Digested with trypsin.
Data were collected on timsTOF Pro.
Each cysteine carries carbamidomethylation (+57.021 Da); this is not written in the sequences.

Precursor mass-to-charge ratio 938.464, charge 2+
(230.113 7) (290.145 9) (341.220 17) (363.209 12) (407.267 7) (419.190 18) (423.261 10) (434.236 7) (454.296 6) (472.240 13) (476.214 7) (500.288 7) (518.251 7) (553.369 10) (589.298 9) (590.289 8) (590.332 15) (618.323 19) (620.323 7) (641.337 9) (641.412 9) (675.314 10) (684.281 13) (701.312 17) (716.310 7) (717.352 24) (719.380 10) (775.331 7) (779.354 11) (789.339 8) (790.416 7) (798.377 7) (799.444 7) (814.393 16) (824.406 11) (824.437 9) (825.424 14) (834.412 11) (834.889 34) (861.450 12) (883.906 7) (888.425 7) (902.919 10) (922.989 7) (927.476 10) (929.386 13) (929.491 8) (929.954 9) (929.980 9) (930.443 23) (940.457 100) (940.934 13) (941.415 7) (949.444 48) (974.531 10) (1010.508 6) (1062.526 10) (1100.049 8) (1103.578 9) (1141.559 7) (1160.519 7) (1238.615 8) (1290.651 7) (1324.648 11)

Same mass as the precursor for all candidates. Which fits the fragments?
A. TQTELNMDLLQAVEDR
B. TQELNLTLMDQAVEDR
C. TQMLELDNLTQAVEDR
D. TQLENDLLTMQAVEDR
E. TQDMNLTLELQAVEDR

TQLENDLLTMQAVEDR, listed as D.

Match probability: 99%
Annotation:
ion	m/z
b2	230.113
y2	290.145
y3	419.190
b4	472.240
y4	518.251
y5	589.298
b6-NH3	684.281
b6	701.312
y6	717.352
b7	814.393
b8	927.476
p-NH3(2+)	929.954
y8	949.444
b9-H2O	1010.508
y9	1062.526
b10-H2O	1141.559
y11	1290.651